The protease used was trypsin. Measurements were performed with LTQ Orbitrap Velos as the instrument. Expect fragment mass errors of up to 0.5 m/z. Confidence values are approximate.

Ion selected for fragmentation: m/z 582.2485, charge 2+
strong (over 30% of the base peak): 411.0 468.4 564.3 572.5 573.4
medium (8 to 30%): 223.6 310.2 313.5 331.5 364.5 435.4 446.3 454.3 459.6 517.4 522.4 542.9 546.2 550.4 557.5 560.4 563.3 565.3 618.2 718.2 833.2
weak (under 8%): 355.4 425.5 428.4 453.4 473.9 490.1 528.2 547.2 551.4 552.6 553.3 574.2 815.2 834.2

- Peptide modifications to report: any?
  None to report.

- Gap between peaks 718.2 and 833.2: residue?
  The separation is 115.0, consistent with aspartate (D) at residue mass 115.0.

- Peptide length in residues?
  10 amino acid residues.

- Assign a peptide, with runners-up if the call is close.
  LDDSDGDDRR (prob. 98%)

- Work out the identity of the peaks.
  411.0 → y(7)^2
428.4 → y(3)-H2O
446.3 → y(3)
468.4 → y(8)^2
528.2 → b(5)-H2O
546.2 → b(5)
547.2 → b(5) isotope
573.4 → prec-H2O^2
618.2 → y(5)
718.2 → b(7)
815.2 → b(8)-H2O
833.2 → b(8)
834.2 → b(8) isotope

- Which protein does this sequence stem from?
  Eukaryotic translation initiation factor 4E transporter (BEMITA_LOCUS7220, A0A9P0ABL7), residues 422 to 431.

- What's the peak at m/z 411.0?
  The annotation at m/z 411.0 is y(7)^2, which stands for the last 7 residues (SDGDDRR), charge 2+.